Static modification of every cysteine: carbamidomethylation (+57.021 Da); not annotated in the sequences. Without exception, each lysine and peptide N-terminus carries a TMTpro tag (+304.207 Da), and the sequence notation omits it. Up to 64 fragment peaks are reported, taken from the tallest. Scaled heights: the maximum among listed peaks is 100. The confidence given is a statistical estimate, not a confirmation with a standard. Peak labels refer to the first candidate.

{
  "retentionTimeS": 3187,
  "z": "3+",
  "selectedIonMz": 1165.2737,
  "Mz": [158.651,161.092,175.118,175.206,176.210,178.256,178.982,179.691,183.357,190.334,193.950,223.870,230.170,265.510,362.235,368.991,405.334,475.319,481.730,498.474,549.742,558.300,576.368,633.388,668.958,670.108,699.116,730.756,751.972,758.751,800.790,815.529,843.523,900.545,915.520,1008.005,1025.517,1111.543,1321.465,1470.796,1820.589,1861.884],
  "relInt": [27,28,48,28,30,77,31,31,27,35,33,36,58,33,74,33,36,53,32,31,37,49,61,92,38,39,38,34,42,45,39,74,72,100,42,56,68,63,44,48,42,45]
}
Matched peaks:
175.118  y1+ +R
558.300  y6+
1111.543  y13+
1008.005  y19++
362.235  b1+ +G
475.319  b2+ +L
576.368  b3+ +T
633.388  b4+ +G
843.523  b6+ +PI
900.545  b7+ +G
815.529  a6+
Top candidate: GLTGPIGP[+15.9949]P[+15.9949]GPAGAP[+15.9949]GDKGESGPSGPAGPTGAR
Chance of being right: 20%
Other possibilities: GLTGPIGPP[+15.9949]GP[+15.9949]AGAP[+15.9949]GDKGESGPSGPAGPTGAR (confidence 20%)
The site of the modification is ambiguous.
Observed mass: 3492.799 Da

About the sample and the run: The sample comes from Homo sapiens. Digest: trypsin.